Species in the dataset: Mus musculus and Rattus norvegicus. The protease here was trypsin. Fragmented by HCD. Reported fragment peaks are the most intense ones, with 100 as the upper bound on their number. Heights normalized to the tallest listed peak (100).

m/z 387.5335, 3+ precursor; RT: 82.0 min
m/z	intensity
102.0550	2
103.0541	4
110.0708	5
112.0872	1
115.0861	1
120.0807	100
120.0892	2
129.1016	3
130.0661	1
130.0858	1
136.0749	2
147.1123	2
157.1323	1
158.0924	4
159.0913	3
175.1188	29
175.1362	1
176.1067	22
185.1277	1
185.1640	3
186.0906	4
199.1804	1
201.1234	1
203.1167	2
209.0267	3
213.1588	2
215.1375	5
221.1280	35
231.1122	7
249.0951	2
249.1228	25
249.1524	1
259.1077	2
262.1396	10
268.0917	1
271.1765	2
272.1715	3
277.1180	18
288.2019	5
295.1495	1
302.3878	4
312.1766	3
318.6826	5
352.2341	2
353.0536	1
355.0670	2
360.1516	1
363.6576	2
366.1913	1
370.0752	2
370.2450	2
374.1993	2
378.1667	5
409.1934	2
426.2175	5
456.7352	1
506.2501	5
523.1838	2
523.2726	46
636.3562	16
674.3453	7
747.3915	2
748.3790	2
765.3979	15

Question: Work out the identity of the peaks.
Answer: 120.0807 is immonium F | 523.2726 is y4 | 221.1280 is a2 | 175.1188 is y1 | 249.1228 is b2 | 277.1180 is internal FE | 636.3562 is y5 | 765.3979 is y6 | 262.1396 is y4²⁺ | 231.1122 is b2-H2O | 426.2175 is y3 | 506.2501 is y4-NH3 | 110.0708 is immonium H | 378.1667 is internal TFE | 318.6826 is y5²⁺ | 158.0924 is y1-NH3 | 312.1766 is y2 | 409.1934 is y3-NH3 | 102.0550 is immonium E | 748.3790 is y6-NH3 | 747.3915 is y6-H2O | 259.1077 is internal FE-H2O | 374.1993 is y6-H2O²⁺ | 456.7352 is y7²⁺ | 112.0872 is immonium R-NH3 | 295.1495 is y2-NH3 | 360.1516 is internal TFE-H2O

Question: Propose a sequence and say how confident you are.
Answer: FTFELPNHR
How sure: firm, 99%

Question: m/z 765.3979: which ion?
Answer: m/z 765.3979 is y6: the last 6 residues (ELPNHR), charge 1+.